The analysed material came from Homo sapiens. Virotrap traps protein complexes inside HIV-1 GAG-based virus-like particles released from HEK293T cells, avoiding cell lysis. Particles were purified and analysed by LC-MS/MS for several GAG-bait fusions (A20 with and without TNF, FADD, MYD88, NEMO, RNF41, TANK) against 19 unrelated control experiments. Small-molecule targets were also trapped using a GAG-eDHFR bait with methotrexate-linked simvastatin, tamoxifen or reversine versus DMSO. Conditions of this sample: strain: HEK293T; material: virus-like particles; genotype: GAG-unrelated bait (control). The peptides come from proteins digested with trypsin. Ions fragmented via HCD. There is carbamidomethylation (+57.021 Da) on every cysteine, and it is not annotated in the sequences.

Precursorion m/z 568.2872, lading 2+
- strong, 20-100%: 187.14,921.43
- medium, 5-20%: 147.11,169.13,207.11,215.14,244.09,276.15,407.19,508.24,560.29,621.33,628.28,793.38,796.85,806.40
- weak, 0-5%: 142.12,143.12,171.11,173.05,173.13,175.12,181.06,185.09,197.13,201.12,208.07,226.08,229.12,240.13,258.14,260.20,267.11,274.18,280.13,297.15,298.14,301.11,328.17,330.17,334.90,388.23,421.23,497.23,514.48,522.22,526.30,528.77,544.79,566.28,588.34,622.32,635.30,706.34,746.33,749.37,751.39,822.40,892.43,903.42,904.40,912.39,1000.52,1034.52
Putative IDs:
- TLDGQITMEK (prob. 99%)
Calculated mass: 1134.5591 Da; Matched intensity: 68%
Annotation:
y(1) 147.11
internal DG 173.05
a(2) 187.14
b(2)-H2O 197.13
internal LD-CO 201.12
b(2) 215.14
internal LD 229.12
y(2)-H2O 258.14
y(2) 276.15
internal DGQ 301.11
b(3) 330.17
y(3) 407.19
b(5)-H2O 497.23
y(4) 508.24
y(5) 621.33
y(7) 806.40
y(8)-H2O 903.42
y(8)-NH3 904.40
y(8) 921.43
y(9) 1034.52